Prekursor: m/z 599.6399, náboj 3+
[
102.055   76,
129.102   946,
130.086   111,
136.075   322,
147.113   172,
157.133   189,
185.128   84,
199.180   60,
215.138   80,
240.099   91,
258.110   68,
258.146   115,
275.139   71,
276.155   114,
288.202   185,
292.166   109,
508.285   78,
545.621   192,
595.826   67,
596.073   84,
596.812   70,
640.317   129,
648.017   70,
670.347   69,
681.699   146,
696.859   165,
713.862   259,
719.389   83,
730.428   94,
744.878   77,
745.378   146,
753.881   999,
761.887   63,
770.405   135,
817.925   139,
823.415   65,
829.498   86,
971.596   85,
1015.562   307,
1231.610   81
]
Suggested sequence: EQISFVQDRPGHDLR (0.90)
Modifications: none; Theoretical neutral mass: 1795.8965 Da; Error: +0.7 ppm; Matched intensity: 16%; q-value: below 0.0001; Precursor neutral mass: 1795.898 Da; Residues whose order the peaks leave open: E1-Q2, V6-D13, L14-R15
What each peak is:
m/z 102.055: a1+
m/z 240.099: b2-H2O+
m/z 258.110: b2+
m/z 288.202: y2+
m/z 596.812: y10++
m/z 670.347: y11++
m/z 713.862: y12++
m/z 761.887: y13-NH3++
m/z 770.405: y13++

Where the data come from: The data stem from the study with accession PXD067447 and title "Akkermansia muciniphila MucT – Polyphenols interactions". The analysed material came from Akkermansia muciniphila ATCC BAA-835. Experimental condition: strain: MucT (ATCC BAA-835); material: cells; medium: basal medium; treatment: vehicle control; time: 21 h. The digestion used trypsin. Measured on Orbitrap Exploris 480 (HCD).